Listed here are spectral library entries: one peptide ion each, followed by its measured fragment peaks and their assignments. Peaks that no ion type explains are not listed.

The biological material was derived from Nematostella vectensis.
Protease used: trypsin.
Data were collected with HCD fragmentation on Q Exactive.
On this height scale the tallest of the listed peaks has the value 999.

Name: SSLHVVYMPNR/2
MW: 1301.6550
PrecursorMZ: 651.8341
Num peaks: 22
104.053 56 immonium M
110.072 840 immonium H
136.076 336 immonium Y
175.119 164 y1
209.139 156 int HV-CO
237.135 246 int HV
251.150 93 int LH
270.145 70 b3-H2O
369.188 128 y3-NH3
386.215 166 y3
397.219 274 a4
425.214 525 b4
496.289 112 a5
506.271 62 b5-H2O
508.261 390 y8(2+)
524.283 370 b5
564.802 70 y9(2+)
623.352 103 b6
680.318 437 y5
779.385 999 y6
878.453 702 y7
1015.513 114 y8
ID confidence: 0.99

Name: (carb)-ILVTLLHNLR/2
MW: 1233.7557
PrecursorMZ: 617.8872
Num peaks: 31
86.097 999 immonium L/I
110.072 82 immonium H
129.102 609 a1
157.097 915 b1
175.118 156 y1
185.165 48 int LV-CO
187.144 54 int TL-CO
199.180 159 int LL-CO
201.123 86 int VT
213.159 61 int LV
215.139 45 int TL
227.175 173 int LL
242.185 65 a2
270.181 980 b2
296.196 76 int LVT-H2O
314.207 65 int LVT
369.248 171 b3
402.246 175 y3
433.762 154 y7(2+)
452.287 201 b4-H2O
470.298 43 b4
483.298 76 y8(2+)
539.303 416 y4
539.838 185 y9(2+)
565.366 153 b5-H2O
652.391 357 y5
765.472 382 y6
848.515 77 y7-H2O
866.519 768 y7
965.591 396 y8
1078.683 69 y9
ID confidence: 0.90

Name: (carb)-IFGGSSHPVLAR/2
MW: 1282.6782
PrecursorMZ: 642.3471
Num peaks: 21
110.072 333 immonium H
120.081 956 immonium F
129.102 999 a1
157.097 302 b1
175.119 194 y1
185.165 436 int VL-CO
213.160 212 int VL
246.156 83 y2
304.164 98 b2
359.239 62 y3
361.187 73 b3
462.257 71 y9(2+)
490.766 281 y10(2+)
555.362 523 y5
564.300 795 y11(2+)
633.835 136 prec-NH3(2+)
692.424 118 y6
779.449 96 y7
923.505 129 y9
980.525 407 y10
1127.594 152 y11
ID confidence: 0.90

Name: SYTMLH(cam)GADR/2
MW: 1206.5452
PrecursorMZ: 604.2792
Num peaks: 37
86.097 63 immonium L/I
104.053 35 immonium M
110.072 79 immonium H
112.087 22 immonium R-NH3
136.076 224 immonium Y
158.092 18 y1-NH3
175.119 563 y1
205.100 55 int TM-CO
223.108 999 a2
233.096 105 int TM
251.102 392 b2
290.145 47 y2
306.646 414 y5(2+)
308.170 48 int LH(cam)
334.139 248 b3-H2O
352.150 422 b3
361.181 49 y3
363.188 179 y6(2+)
418.204 618 y4
428.707 201 y7(2+)
438.176 64 int H(cam)GAD
455.196 22 a4
465.178 103 b4-H2O
470.231 70 y8-H2O(2+)
479.232 589 y8(2+)
483.191 67 b4
560.764 123 y9(2+)
578.258 40 b5-H2O
595.272 224 prec-H2O(2+)
612.284 757 y5
725.368 379 y6
762.359 54 a6
790.354 86 b6
856.409 243 y7
940.433 19 y8-NH3
957.455 356 y8
1033.435 54 b9
ID confidence: 0.90